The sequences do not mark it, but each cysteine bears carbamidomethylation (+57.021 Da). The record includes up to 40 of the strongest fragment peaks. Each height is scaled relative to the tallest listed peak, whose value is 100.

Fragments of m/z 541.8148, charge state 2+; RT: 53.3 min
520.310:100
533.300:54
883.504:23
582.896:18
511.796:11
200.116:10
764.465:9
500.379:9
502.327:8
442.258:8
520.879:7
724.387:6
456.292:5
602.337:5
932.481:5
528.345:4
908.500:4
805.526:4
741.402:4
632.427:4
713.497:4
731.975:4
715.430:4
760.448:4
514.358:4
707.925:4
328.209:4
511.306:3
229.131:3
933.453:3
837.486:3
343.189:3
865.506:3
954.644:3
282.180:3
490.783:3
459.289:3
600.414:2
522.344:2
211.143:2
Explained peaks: {"b1": 200.116, "y2-NH3": 229.131, "PAL internal": 282.180, "y8++": 442.258, "prec-NH3++": 533.300, "y5": 602.337, "y6": 715.430, "b6": 724.387, "b7": 837.486, "y8": 883.504, "b8": 908.500}
Interpretation: (+43.01)-RPALGWLAR
Conf.: 99%
Modified residues: carbamylation on the N-terminus; Precursor mass error: +0.5 ppm; Intensity explained: 34%; Bond coverage: 6 of 8; Taxon: Homo sapiens; Stretches of unproven order: P2-A3, G5-W6

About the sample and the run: Derived from Homo sapiens. The protein sample was treated with trypsin for digestion. For these spectra the fragmentation method was HCD.